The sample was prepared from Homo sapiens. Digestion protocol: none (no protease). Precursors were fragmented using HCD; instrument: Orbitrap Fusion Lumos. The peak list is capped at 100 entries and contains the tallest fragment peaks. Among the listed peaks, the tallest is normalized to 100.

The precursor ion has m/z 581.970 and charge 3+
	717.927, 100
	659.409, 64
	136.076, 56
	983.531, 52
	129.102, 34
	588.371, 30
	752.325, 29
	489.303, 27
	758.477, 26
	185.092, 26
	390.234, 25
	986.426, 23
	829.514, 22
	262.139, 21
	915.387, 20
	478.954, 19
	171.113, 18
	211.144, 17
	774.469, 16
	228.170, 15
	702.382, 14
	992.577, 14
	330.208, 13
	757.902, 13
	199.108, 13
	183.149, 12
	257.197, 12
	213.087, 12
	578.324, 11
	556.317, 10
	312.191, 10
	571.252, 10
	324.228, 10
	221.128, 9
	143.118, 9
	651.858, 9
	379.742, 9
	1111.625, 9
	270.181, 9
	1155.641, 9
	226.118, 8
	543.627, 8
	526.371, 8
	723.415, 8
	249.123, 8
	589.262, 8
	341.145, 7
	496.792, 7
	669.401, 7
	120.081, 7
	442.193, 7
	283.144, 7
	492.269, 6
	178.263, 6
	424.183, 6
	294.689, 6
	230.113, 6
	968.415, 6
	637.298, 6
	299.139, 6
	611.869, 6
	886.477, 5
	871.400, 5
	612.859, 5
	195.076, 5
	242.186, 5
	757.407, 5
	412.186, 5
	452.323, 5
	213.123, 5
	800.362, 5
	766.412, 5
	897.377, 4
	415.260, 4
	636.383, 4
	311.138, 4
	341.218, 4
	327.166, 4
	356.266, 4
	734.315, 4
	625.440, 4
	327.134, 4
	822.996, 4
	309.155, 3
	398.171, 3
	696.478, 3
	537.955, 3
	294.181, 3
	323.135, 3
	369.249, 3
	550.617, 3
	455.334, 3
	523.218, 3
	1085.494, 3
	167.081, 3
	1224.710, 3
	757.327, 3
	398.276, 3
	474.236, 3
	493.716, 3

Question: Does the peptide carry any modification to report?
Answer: No modifications to list.

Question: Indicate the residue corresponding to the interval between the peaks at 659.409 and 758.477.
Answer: That is a gap of 99.068, so it matches valine (V) (residue mass 99.068).

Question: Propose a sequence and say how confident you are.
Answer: DPQTFYYAVAVVKKD, 98%

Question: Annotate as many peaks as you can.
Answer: 262.139 y2; 390.234 y3; 489.303 y4; 588.371 y5; 294.689 y5^2; 659.409 y6; 330.208 y6^2; 758.477 y7; 379.742 y7^2; 829.514 y8; 415.260 y8^2; 992.577 y9; 496.792 y9^2; 1155.641 y10; 578.324 y10^2; 651.858 y11^2; 702.382 y12^2; 766.412 y13^2; 543.627 y14^3; 213.087 b2; 341.145 b3; 442.193 b4; 589.262 b5; 752.325 b6; 915.387 b7; 986.426 b8; 1085.494 b9; 757.407 y13-H2O^2; 757.902 y13-NH3^2; 195.076 b2-H2O; 323.135 b3-H2O; 424.183 b4-H2O; 571.252 b5-H2O; 734.315 b6-H2O; 897.377 b7-H2O; 968.415 b8-H2O; 185.092 a2; 143.118 internal-AV-CO; 171.113 internal-AV; 221.128 internal-TF-CO; 226.118 internal-PQ; 228.170 internal-VK; 230.113 internal-QT; 249.123 internal-TF; 257.197 internal-KK; 270.181 internal-VAV; 283.144 internal-FY-CO; 299.139 internal-YY-CO; 309.155 internal-PQT-H2O; 311.138 internal-FY; 327.134 internal-YY; 327.166 internal-PQT; 341.218 internal-AVAV; 356.266 internal-VKK; 369.249 internal-VAVV; 398.171 internal-YYA; 398.276 internal-AVVK; 412.186 internal-TFY; 455.334 internal-VVKK; 474.236 internal-PQTF; 637.298 internal-PQTFY; 800.362 internal-PQTFYY; 120.081 imm(F); 136.076 imm(Y)
Likely co-fragmented peptide: TPLPLIKPYSGPRLPP [z=3] - 199.108 b2; 213.123 y2; 312.191 b3; 636.383 y6; 723.415 y7; 886.477 y8; 983.531 y9; 1111.625 y10; 1224.710 y11